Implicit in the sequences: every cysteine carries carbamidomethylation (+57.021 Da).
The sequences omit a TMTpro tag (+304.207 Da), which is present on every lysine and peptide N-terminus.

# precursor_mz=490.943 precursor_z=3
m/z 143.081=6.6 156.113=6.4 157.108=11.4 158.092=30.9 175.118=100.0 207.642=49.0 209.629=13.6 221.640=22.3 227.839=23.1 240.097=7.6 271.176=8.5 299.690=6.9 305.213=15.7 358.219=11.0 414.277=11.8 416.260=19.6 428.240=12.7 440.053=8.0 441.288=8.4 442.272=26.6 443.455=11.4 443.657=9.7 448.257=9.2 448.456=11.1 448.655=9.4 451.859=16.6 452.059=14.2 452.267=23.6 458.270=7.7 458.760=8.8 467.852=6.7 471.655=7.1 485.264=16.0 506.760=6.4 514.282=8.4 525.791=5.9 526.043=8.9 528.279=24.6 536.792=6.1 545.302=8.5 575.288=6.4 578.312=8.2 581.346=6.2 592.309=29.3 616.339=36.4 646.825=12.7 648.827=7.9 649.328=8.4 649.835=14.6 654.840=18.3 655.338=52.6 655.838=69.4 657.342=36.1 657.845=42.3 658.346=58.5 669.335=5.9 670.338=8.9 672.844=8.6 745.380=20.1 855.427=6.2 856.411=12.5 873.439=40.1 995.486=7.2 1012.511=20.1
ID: HRQEAEQLR, probability 0.99
Calculated mass: 1469.8024 Da
Share of listed intensity explained: 43%
Cleavages seen: 8 of 8
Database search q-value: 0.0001
Protein match: Leucine zipper putative tumor suppressor 2 (LZTS2, Q9BRK4)
Observed mass: 1469.807 Da
Order not shown by the fragments: none
Identified fragments:
| m/z | ion |
|---|---|
| 175.118 | y1 |
| 873.439 | y7 |
| 616.339 | y5 |
| 158.092 | y1-NH3 |
| 592.309 | b7^2 |
| 442.272 | b1 |
| 528.279 | b6^2 |
| 221.640 | b1^2 |
| 1012.511 | y8-NH3 |
| 745.380 | y6 |
| 416.260 | y3 |
| 485.264 | precursor-NH3^3 |
| 305.213 | tag ion |
| 428.240 | b4^2 |
| 856.411 | y7-NH3 |
| 414.277 | a1 |
| 157.108 | y1-H2O |
| 545.302 | y4 |
| 271.176 | y2-NH3 |
| 299.690 | b2^2 |
| 506.760 | y8-NH3^2 |
| 855.427 | y7-H2O |
| 581.346 | b2-NH3 |

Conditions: Sampled organism(s): Homo sapiens. The study identifies TBK1 phosphorylation targets linked to ALS/FTD by comparing isogenic induced pluripotent stem cell lines with different TBK1 genotypes, both as proliferating stem cells and as induced excitatory neurons. Samples were multiplexed with TMTpro 18-plex labels and analysed by phosphoproteomics normalised to protein abundance. The sample: method: TMTpro 18-plex, Orbitrap HCD MS2. The protease used was trypsin. Note that fragmentation was by HCD.